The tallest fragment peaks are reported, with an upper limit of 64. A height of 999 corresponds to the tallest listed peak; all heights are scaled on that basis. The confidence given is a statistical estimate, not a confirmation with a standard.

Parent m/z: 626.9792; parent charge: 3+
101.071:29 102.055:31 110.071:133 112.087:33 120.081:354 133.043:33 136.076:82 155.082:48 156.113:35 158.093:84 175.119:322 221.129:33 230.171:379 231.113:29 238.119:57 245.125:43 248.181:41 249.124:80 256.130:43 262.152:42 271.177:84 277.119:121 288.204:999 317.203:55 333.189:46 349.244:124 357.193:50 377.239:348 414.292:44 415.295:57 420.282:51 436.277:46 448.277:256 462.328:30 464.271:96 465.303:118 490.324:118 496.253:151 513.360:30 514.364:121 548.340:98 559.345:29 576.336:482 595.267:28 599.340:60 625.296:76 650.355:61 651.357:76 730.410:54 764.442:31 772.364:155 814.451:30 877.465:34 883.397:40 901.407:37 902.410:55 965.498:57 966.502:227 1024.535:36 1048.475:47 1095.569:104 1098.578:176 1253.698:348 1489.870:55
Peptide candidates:
- [+229.1629]-FAQPGTFEFEYASR - 99%
Modified residues: a TMT 6/10/11-plex tag on the N-terminus
Chemical formula: C85[13C]4H124N19[15N]O25
Explained intensity: 52%
Source protein: Paraspeckle component 1 (PSPC1, Q8WXF1)
Taxon: Homo sapiens
Precursor neutral mass: 1877.916 Da
Order not shown by the fragments: P4-G5
Peak assignments: 101.071 = imm(Q), 102.055 = imm(E), 112.087 = imm(R-NH3), 120.081 = imm(F), 136.076 = imm(Y), 155.082 = internal-PG, 158.093 = y1-NH3, 175.119 = y1, 221.129 = internal-TF-CO, 230.171 = cleaved tag, 231.113 = internal-TF-H2O, 238.119 = internal-PGT-H2O, 245.125 = y2-NH3, 249.124 = internal-TF, 256.130 = internal-PGT, 262.152 = y2, 277.119 = internal-FE, 333.189 = y3, 349.244 = a1, 377.239 = b1, 420.282 = a2, 448.277 = b2, 496.253 = y4, 548.340 = a3, 576.336 = b3, 595.267 = y10-NH3(2+), 625.296 = y5, 730.410 = b5, 772.364 = y6, 883.397 = y7-H2O, 901.407 = y7, 1048.475 = y8

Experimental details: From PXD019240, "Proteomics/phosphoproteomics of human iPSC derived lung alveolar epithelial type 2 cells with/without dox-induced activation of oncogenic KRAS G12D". Sample source (organism): Homo sapiens. Recorded for this sample: strain: iPSC line with NKX2-1 GFP and SFTPC tdTomato reporters; material: iPSC-derived alveolar epithelial type 2 cells; genotype: doxycycline-inducible KRAS G12D in AAVS1; extract: whole proteome; tmt mix: doxycycline vs vehicle. Digestion was done with trypsin. The mass spectrometer was Q Exactive HF-X. Fragments with a clear isotope pattern were recalculated as singly charged ions.